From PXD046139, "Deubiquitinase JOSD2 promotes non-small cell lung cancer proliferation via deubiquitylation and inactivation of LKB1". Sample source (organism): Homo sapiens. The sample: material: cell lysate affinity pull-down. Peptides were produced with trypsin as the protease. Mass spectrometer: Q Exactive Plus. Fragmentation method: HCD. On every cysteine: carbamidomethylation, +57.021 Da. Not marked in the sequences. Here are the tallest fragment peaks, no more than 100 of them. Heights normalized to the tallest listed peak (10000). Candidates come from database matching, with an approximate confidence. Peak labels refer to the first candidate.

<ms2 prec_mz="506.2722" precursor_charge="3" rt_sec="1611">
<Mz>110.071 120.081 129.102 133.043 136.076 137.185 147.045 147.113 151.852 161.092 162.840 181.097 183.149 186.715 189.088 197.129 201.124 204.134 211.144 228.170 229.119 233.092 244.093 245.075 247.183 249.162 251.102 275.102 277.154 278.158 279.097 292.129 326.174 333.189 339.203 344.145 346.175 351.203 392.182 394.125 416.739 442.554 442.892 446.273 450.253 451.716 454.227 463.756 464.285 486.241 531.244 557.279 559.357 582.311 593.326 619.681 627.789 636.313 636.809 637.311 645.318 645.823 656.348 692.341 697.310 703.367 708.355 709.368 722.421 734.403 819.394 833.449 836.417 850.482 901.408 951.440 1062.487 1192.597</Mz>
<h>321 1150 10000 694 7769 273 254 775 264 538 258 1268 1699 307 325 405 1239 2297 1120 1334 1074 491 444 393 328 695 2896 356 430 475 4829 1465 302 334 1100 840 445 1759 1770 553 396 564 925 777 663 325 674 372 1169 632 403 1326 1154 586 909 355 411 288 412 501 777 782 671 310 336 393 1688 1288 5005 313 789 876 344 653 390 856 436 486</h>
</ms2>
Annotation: y1 +K 147.11; y2 +G 204.13; y3 +F 351.20; y4 +L 464.29; y5 +E 593.33; y6 +N[Deamidated] 708.36; y7 +Q 836.42; y8 +D 951.44; y10 +LQ 1192.60; y11^2 +P 645.32; y12^2 +K 709.37; b2 +VK 228.17; y1-18 129.10; y3-18 333.19; y4-18 446.27; y7-17 819.39; y9-17 1062.49; y9-18^2 531.24; y11-18^2 636.31; y11-17^2 636.81; b2-17 211.14; b8-17^2 454.23; int(PLQ) 339.20; int(PLQDQN[Deamidated]) 697.31; imm(F) 120.08; y11-17^2 M+1 637.31; y11^2 M+1 645.82
Top hit: VKPLQDQN[Deamidated]ELFGK
Probability: 99%
Not ruled out: -
PTMs: deamidation on N8
Monoisotopic mass: 1515.7933 Da
Intensity explained: 40%
Organism: Homo sapiens
Observed mass: 1515.795 Da
Order not shown by the fragments: L4-Q5